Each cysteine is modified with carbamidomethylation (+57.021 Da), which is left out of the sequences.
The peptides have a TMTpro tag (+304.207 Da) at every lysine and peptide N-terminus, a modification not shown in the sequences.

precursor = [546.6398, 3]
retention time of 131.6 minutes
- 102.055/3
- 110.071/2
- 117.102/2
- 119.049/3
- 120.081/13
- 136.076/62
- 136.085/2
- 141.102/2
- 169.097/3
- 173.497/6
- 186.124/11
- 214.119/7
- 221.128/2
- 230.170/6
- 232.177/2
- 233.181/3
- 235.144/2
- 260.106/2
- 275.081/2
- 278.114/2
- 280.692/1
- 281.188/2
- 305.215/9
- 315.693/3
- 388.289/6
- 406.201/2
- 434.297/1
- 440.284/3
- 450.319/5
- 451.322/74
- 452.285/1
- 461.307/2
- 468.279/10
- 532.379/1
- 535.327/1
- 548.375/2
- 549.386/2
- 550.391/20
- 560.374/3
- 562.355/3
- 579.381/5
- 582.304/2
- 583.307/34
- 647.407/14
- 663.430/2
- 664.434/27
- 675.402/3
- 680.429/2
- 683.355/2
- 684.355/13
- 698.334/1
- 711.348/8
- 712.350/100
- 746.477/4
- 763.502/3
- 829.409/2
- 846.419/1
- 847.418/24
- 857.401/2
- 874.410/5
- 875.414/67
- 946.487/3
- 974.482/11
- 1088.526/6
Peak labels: y1 451.322, y2 550.391, y3 664.434, y4 763.502, b1 468.279, b2 583.307, b3 712.350, b4 875.414, b5 974.482, b6 1088.526, y1-NH3 434.297, y2-H2O 532.379, y3-NH3 647.407, y4-NH3 746.477, b4-H2O 857.401, a1 440.284, a3 684.355, a4 847.418, a5 946.487, internal VN-CO 186.124, internal VN 214.119, Imm-E 102.055, Imm-Y 136.076, whole tag 305.215
Candidate sequences:
* YDEYVNVK (99%)
Chemical formula: C63[13C]14H118N12[15N]4O22; Monoisotopic mass: 1636.8958 Da; Precursor error: +1.1 ppm; Matched intensity: 81%; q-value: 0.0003; Protein: Programmed cell death 6-interacting protein (Pdcd6ip, Q9WU78); Protein positions: 291-298; Species: Mus musculus; Precursor neutral mass: 1636.898 Da

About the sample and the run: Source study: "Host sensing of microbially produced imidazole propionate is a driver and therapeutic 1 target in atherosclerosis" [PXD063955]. Species: Mus musculus. Proteins were proteolysed with trypsin. Fragmentation was carried out by HCD, with Orbitrap Fusion as the instrument.